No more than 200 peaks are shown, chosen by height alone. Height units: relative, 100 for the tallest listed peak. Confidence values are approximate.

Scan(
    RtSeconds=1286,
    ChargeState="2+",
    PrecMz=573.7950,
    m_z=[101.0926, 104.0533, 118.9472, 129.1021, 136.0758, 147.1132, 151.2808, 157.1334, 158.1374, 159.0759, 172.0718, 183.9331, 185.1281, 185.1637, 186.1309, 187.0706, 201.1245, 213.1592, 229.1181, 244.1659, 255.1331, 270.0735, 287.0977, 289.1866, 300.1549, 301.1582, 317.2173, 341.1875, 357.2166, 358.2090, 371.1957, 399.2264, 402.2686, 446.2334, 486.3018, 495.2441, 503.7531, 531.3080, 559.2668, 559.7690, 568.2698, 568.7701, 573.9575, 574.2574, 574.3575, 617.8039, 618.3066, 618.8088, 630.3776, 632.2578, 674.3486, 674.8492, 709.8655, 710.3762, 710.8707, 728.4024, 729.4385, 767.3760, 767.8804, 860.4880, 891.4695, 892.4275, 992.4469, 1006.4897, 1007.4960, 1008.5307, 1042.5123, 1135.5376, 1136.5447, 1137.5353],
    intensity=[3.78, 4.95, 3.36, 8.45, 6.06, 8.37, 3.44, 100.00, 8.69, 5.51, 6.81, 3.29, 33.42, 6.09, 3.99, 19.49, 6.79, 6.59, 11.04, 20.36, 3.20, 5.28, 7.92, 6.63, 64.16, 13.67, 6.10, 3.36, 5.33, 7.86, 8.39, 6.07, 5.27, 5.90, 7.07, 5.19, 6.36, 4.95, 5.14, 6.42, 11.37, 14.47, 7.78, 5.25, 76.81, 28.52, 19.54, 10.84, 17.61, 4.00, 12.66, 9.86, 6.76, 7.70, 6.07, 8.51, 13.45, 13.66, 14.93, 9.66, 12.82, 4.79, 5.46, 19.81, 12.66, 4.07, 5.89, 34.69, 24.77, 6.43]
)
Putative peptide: NGDMVVVDGLK, probability 90%
Mods: none; Precursor error: +0.3 ppm; Bonds covered: 7 of 10; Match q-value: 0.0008; Observed mass: 1145.575 Da; Residues whose order the peaks leave open: N1-G2, V7-D8, G9-L10
Assigned peaks: Imm-M 104.05, y(1)-18 129.10, y(1) 147.11, b(2) 172.07, b(3)-17 270.07, b(3) 287.10, y(3) 317.22, y(5) 531.31, y(6) 630.38, y(7) 729.44, y(8) 860.49
Probably co-isolated: ALDALVEDYNQKNPK [z=3] - b(2) 185.13, y(2) 244.17, b(3) 300.15, y(3) 358.21, y(4) 486.30, y(6) 728.40, y(7) 891.47, y(8) 1006.49, y(9) 1135.54

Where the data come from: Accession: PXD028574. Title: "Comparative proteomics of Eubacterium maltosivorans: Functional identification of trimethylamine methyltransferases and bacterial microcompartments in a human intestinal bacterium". The sample was taken from Eubacterium maltosivorans. Proteins were subjected to digestion with trypsin. Precursors were fragmented using HCD; instrument: Orbitrap Exploris 480.